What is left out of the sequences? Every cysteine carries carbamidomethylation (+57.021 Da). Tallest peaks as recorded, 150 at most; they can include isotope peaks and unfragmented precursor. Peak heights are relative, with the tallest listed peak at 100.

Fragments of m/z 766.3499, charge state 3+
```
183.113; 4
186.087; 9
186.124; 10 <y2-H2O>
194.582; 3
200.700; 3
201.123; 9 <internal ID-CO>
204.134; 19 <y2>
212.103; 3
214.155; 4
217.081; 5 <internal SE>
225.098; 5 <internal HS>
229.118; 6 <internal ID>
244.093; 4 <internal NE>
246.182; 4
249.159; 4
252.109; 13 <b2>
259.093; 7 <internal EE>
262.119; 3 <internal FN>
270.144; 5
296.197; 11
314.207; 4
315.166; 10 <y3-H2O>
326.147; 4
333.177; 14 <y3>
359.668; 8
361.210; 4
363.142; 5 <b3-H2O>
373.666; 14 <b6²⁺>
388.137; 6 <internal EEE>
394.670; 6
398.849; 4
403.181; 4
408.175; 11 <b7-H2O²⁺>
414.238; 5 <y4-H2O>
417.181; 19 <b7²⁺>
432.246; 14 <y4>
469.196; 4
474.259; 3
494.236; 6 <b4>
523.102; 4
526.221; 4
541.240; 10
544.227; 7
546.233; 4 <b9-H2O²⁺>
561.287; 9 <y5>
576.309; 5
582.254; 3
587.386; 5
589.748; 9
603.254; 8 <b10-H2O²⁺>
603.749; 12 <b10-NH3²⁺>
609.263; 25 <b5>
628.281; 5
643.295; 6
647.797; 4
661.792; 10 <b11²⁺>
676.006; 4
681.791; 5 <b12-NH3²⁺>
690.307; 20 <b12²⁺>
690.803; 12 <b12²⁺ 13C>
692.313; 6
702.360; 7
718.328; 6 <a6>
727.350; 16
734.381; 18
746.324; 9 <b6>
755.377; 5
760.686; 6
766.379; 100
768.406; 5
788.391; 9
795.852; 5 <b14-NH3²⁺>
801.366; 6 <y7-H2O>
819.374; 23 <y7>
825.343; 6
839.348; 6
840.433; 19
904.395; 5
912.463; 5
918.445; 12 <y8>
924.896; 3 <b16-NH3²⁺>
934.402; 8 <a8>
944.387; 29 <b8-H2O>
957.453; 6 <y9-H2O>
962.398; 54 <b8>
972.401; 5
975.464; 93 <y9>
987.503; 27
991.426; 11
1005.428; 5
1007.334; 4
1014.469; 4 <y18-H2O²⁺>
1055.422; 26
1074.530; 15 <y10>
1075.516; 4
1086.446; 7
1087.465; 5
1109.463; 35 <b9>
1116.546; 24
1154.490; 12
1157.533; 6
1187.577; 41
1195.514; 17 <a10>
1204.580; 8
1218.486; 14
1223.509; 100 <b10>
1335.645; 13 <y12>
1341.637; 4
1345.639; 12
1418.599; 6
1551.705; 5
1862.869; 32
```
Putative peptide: HNEIDHSEFNVGVEEEVEGK, probability 0.99
Formula: C97H145N27O38; Theoretical neutral mass: 2296.0244 Da; Error: +1.5 ppm; Intensity explained: 54%; Bonds covered: 15 of 19; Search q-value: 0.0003; Source protein: rRNA-processing protein EBP2 (EBP2, P36049); Location: 346-365; Taxon: Saccharomyces cerevisiae; Residues the ladder does not order: H1-N2, E3-I4, G19-K20

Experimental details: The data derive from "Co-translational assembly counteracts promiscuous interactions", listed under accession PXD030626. The sample is from Saccharomyces cerevisiae. Sample conditions: material: affinity pull-down eluate. Peptides were produced with trypsin as the protease. Acquisition was done on Orbitrap Fusion Lumos. Fragments with a clear isotope pattern were recalculated as singly charged ions.